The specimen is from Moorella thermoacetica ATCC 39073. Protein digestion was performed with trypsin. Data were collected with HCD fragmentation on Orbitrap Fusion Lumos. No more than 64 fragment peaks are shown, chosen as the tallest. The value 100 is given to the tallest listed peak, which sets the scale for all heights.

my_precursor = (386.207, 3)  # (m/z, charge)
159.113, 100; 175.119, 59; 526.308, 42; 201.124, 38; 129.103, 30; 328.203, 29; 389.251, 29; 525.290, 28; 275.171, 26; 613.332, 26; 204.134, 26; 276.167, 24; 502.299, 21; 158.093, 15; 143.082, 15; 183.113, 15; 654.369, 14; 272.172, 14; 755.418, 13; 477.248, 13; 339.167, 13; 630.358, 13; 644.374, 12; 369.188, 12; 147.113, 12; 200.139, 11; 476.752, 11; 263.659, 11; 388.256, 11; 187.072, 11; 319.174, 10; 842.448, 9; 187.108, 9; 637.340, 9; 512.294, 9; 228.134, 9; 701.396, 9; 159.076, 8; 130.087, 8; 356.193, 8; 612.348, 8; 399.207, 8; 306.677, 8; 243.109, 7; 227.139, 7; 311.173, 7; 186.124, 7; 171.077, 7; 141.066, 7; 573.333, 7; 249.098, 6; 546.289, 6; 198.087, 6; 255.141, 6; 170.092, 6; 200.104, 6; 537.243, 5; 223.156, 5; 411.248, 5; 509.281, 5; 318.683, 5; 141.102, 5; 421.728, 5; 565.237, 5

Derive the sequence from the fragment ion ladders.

Charge 3+ and m/z 386.207 put the neutral mass of the precursor at 1155.599 Da.

y series read C-terminus first; origin at water plus a proton (19.018):
y1 175.119: +156.101 = R
y2 276.167: +101.048 = T
y3 389.251: +113.084 = L/I
y4 526.308: +137.057 = H
y5 654.369: +128.061 = Q
y6 755.418: +101.049 = T
y7 842.448: +87.030 = S
From the last y ion to the whole peptide (MH+): 314.16 = perhaps K + W (order unknown)

These steps get as far as (314.16 Da)STQHLTR, leaving the gaps open. L = Leu or Ile.

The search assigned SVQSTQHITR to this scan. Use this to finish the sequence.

314.16 = SVQ (calculated 314.159)
Total: 1155.600 Da calculated, 1155.599 Da from the precursor.

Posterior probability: 99%
Ion assignments:
158.093 y1-NH3+
159.113 a2+
175.119 y1+
186.124 y3-H2O++
187.108 b2+
200.139 int. VQ-CO
228.134 int. VQ
263.659 y4++
276.167 y2+
318.683 y5-H2O++
319.174 y5-NH3++
389.251 y3+
421.728 y7++
476.752 y8-H2O++
477.248 y8-NH3++
509.281 y4-NH3+
526.308 y4+
637.340 y5-NH3+
654.369 y5+
755.418 y6+
842.448 y7+